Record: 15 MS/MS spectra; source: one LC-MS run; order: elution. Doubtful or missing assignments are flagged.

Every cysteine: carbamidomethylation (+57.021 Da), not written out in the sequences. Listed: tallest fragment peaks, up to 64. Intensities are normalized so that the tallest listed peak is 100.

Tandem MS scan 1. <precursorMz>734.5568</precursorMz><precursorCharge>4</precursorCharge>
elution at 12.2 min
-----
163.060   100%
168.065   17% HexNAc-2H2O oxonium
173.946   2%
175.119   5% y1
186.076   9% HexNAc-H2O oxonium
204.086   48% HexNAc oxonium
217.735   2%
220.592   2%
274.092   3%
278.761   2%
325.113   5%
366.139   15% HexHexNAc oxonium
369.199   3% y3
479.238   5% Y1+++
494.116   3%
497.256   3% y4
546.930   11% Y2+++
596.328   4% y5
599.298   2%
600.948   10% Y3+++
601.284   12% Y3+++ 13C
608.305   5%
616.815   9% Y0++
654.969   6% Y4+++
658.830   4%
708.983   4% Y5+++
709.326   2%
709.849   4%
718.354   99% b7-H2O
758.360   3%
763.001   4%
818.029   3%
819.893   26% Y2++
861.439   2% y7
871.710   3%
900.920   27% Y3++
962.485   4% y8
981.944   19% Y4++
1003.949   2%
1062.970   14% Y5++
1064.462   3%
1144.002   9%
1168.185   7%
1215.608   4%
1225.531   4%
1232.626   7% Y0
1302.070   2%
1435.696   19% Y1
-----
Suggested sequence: GN[Glycan:HexNAc2Hex8]VTQHVQGHR (fairly high, 90%)

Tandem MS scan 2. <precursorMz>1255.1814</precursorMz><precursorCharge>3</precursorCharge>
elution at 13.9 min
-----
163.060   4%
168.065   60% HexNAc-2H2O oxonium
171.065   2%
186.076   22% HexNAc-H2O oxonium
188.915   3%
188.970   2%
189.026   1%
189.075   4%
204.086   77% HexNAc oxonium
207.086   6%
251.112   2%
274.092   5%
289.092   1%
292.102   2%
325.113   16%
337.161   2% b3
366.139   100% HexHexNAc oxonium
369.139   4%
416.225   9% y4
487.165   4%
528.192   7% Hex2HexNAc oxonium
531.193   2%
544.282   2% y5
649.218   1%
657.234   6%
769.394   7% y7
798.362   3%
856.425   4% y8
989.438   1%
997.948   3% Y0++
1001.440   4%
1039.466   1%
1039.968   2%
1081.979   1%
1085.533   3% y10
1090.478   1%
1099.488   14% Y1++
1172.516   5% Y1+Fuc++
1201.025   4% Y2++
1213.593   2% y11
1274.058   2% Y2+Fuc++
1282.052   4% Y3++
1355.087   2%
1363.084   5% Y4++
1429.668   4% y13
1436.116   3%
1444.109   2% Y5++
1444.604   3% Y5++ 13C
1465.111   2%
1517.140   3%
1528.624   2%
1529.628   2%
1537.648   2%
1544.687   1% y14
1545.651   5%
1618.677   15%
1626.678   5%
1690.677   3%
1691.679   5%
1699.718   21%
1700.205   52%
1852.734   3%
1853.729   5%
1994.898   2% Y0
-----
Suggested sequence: AQHNDSEQTQSPQQPGSR plus an N-glycan near 1769 Da; its composition is open (fairly high, 90%)

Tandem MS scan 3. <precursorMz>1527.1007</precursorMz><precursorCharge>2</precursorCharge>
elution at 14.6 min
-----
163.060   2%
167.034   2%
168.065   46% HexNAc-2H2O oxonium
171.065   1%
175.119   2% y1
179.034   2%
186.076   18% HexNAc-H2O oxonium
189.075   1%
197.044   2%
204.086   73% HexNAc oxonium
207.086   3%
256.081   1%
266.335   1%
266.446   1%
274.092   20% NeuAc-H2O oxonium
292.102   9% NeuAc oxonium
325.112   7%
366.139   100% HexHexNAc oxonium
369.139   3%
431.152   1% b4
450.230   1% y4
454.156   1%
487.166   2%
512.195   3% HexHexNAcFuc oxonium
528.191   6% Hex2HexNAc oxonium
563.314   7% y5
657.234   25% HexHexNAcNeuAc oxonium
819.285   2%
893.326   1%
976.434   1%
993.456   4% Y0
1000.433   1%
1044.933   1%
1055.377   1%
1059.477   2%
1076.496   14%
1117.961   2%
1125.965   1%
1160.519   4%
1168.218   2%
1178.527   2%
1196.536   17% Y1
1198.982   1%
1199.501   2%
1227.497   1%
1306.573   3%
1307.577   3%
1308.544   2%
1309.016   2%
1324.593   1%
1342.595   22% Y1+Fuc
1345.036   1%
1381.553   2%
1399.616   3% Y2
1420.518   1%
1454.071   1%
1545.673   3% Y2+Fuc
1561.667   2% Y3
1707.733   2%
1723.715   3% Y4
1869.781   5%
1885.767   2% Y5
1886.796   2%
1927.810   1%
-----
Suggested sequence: N[Glycan:HexNAc4Hex5Fuc1NeuAc1]NSDISSTR (fairly high, 90%)

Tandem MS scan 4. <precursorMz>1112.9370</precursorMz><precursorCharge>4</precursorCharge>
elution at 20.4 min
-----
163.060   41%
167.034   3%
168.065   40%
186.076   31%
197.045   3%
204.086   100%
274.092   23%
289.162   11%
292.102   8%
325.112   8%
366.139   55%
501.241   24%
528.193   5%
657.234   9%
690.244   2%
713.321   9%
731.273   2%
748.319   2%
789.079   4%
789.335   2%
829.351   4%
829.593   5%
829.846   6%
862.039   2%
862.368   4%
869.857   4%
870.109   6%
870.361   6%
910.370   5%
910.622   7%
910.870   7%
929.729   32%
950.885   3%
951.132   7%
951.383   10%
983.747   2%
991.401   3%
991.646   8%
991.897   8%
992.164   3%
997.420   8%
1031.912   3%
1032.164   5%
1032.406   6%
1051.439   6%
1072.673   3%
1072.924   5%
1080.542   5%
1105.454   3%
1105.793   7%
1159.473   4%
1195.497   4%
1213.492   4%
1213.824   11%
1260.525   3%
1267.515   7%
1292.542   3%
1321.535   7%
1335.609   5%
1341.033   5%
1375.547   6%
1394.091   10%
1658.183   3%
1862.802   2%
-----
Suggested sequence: no reliable match

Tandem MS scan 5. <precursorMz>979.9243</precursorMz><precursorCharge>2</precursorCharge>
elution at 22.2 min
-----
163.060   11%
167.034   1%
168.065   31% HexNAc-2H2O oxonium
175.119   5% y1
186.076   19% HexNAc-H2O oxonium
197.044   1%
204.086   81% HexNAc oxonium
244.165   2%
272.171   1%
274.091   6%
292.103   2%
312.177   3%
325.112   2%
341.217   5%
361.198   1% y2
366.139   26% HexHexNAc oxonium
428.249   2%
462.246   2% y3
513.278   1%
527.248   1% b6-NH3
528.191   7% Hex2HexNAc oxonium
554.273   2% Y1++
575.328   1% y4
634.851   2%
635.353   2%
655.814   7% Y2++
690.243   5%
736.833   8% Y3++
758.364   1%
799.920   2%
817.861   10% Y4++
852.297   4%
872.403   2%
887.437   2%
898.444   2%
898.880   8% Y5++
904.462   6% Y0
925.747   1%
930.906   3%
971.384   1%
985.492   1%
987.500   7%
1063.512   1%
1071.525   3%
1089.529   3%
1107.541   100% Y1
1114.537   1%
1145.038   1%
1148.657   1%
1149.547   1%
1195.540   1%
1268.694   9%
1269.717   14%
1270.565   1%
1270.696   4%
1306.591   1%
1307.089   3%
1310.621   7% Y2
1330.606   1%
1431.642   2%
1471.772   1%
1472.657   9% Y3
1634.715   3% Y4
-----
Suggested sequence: GASNLTWR, glycosylated (about 1054 Da of glycan, composition uncertain) (fairly high, 90%)

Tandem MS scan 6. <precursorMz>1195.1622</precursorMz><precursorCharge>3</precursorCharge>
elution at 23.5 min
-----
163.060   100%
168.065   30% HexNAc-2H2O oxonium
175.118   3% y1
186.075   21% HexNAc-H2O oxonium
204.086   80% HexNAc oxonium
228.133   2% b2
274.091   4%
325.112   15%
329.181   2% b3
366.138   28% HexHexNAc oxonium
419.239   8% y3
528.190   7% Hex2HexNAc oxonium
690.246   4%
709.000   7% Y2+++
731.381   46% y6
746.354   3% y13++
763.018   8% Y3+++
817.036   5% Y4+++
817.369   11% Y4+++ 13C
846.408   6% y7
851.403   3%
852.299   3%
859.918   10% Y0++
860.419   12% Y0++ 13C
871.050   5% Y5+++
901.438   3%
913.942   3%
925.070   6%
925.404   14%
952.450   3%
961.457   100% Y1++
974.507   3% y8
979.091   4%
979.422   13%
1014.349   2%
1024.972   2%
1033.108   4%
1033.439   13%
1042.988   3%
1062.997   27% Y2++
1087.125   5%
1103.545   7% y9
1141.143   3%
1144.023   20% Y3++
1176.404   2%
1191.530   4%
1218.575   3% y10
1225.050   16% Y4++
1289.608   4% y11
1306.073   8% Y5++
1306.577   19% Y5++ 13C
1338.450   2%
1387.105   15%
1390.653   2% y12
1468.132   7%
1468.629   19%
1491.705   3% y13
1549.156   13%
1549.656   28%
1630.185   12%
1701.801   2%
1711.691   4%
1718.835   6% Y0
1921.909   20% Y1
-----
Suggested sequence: IN[Glycan:HexNAc2Hex9]TTADEKDPTNPFR (fairly high, 90%)

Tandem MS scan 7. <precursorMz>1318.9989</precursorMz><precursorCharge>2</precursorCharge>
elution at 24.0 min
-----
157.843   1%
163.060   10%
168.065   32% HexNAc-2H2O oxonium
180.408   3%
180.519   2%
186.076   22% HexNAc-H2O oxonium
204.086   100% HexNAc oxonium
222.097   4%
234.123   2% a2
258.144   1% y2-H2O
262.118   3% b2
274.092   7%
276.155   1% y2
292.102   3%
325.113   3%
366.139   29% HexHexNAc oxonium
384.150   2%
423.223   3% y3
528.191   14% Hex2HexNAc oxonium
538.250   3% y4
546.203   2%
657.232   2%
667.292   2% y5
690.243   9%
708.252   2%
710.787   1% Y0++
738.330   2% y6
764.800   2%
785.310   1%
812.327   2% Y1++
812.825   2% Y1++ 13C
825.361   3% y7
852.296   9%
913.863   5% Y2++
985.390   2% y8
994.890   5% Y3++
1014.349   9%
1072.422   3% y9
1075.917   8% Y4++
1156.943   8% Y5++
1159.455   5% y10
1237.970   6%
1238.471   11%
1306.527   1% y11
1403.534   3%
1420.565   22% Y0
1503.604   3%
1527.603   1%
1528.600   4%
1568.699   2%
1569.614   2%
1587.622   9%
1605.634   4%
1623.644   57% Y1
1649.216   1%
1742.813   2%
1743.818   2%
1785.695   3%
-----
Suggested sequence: NFSSCSAEDFEK with an N-glycan of about 1216 Da, composition not settled (fairly high, 90%)

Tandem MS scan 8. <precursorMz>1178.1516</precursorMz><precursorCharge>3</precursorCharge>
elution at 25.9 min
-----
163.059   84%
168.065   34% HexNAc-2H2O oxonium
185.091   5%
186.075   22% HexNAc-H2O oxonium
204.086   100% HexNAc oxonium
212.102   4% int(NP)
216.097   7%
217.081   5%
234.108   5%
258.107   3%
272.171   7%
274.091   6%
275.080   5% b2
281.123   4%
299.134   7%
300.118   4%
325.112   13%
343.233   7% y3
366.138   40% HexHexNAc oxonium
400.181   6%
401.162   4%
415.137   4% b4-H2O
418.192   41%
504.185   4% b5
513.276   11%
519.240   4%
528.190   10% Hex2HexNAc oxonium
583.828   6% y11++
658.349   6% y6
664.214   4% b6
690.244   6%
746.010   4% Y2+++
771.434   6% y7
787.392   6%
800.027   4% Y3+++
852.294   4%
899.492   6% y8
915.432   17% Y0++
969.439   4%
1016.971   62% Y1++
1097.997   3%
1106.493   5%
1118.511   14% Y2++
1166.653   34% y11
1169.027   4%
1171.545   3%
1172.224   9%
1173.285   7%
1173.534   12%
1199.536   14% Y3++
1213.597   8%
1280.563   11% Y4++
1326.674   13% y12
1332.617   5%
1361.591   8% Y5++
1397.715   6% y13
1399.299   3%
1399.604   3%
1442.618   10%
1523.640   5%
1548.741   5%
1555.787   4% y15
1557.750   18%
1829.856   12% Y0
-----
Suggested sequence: NCSAACPGLQLSNNPVK with an N-glycan of about 1703 Da, composition not settled (fairly high, 90%)

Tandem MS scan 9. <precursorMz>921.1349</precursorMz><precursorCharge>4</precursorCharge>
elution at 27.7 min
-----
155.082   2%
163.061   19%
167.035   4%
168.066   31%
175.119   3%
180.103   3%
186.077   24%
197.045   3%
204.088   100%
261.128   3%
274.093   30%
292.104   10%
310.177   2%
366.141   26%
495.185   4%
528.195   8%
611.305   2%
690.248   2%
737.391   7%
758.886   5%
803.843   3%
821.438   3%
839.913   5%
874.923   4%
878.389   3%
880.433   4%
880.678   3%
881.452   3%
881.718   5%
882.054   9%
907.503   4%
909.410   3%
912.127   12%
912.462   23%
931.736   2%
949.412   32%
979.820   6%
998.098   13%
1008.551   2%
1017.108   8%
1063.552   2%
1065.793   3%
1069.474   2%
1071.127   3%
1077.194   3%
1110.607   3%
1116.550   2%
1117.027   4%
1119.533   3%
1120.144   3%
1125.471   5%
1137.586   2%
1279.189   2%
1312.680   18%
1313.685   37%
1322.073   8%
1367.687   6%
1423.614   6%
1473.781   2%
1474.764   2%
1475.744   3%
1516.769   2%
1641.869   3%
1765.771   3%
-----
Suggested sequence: unknown

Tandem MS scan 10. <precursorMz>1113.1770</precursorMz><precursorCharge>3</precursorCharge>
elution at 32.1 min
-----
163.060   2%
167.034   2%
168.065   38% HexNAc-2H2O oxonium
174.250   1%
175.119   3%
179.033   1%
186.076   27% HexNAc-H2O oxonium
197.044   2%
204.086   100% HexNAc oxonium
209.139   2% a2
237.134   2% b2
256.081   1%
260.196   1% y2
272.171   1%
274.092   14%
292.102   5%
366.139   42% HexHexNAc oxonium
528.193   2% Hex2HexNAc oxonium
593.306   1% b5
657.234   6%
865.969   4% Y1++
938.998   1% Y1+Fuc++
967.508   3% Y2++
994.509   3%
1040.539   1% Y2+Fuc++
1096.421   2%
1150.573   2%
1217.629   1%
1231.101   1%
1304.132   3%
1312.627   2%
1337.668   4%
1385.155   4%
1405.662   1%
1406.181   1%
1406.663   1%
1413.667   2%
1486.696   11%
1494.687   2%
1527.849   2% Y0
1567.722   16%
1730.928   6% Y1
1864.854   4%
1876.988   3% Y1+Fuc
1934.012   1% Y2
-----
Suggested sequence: HVNEINATIYLLK plus an N-glycan near 1810 Da; its composition is open (fairly high, 90%)

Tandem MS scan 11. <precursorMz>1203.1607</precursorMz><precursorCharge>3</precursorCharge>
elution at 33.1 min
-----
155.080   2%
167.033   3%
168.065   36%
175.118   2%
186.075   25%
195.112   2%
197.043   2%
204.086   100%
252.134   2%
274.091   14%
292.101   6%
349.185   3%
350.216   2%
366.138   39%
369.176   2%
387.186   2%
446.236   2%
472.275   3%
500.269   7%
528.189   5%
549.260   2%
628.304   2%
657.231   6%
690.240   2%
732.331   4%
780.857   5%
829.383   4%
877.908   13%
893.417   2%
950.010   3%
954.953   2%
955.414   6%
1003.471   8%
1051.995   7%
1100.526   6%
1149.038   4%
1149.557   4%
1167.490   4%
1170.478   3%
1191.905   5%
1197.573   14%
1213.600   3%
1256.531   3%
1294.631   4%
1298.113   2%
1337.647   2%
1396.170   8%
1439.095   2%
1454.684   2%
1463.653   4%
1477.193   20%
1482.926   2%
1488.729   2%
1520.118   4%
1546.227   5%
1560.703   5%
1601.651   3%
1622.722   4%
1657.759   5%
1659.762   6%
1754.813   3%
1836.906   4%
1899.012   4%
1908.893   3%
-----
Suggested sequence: no confident match

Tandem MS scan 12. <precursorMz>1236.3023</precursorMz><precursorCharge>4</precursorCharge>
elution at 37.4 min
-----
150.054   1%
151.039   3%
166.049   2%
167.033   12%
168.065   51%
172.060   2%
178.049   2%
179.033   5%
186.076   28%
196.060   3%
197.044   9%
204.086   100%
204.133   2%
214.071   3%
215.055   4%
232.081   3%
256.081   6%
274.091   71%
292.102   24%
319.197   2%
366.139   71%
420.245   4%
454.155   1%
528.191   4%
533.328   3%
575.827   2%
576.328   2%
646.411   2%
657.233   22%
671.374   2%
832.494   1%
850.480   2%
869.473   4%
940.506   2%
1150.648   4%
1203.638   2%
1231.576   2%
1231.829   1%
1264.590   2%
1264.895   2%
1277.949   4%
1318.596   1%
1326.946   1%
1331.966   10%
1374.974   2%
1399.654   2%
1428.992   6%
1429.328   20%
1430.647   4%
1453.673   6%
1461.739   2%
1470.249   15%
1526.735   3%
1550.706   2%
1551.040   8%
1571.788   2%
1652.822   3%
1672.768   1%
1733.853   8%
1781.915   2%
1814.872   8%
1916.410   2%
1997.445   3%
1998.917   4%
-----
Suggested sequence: none found

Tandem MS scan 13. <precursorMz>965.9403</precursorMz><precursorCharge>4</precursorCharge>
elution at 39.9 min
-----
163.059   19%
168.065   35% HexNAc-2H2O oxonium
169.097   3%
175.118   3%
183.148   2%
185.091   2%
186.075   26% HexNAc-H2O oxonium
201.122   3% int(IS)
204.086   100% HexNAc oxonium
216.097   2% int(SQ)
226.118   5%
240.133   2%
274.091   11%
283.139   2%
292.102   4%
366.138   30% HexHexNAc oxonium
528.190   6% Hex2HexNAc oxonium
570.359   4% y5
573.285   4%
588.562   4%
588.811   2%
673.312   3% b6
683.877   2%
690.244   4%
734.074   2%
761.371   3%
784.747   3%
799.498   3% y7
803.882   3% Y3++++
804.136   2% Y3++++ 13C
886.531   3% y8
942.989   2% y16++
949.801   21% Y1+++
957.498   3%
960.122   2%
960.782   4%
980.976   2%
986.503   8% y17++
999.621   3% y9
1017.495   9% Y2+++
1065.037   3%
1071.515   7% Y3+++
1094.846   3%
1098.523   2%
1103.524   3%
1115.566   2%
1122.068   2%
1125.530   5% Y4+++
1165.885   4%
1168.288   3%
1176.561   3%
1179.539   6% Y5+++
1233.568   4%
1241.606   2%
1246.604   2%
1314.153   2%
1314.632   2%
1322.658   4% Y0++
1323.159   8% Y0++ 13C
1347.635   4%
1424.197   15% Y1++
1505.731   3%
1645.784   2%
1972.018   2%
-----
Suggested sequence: TSQENISFETMYDVLSTKPVLNK carrying about 1216 Da of N-glycan of unsettled composition (fairly high, 90%)

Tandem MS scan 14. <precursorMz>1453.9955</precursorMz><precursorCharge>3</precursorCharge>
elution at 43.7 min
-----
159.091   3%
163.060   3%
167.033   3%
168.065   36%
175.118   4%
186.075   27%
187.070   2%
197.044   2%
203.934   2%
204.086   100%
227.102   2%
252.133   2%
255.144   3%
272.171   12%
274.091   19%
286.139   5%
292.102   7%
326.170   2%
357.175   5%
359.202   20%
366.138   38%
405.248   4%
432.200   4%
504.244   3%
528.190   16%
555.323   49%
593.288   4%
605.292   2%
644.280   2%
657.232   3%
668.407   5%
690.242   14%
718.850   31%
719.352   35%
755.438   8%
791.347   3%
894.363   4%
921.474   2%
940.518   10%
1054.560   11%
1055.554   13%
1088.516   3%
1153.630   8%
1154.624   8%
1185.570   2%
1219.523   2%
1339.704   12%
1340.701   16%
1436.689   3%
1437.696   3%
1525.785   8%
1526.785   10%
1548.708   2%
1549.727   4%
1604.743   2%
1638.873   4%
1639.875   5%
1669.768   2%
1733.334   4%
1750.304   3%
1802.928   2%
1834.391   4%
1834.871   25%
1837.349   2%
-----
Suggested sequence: no peptide assigned

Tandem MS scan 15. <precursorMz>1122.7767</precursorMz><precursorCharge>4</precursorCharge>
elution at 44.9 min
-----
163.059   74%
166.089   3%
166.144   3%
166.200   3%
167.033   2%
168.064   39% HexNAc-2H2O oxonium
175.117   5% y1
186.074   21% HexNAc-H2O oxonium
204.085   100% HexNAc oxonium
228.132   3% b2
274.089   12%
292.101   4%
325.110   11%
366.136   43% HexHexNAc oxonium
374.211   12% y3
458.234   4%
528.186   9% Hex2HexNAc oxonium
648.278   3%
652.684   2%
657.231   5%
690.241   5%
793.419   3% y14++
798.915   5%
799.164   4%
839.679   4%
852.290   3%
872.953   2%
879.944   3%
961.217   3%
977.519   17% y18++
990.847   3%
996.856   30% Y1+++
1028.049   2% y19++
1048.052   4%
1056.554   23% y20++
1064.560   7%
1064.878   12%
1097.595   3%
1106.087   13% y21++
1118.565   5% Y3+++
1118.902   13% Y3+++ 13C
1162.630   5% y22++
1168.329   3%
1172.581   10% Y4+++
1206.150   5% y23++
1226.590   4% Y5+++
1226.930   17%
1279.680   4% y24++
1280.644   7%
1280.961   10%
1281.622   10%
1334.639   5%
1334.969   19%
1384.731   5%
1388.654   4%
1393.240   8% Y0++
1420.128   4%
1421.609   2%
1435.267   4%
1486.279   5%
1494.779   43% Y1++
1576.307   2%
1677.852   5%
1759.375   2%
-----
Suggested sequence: LNFSLVGTPLSAFGNLRPVLAEDAQR, glycosylated (about 1703 Da of glycan, composition uncertain) (fairly high, 90%)

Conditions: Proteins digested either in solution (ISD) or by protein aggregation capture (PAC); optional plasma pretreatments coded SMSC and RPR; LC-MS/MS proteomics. The digesting enzyme was trypsin. The experiment used HCD for fragmentation.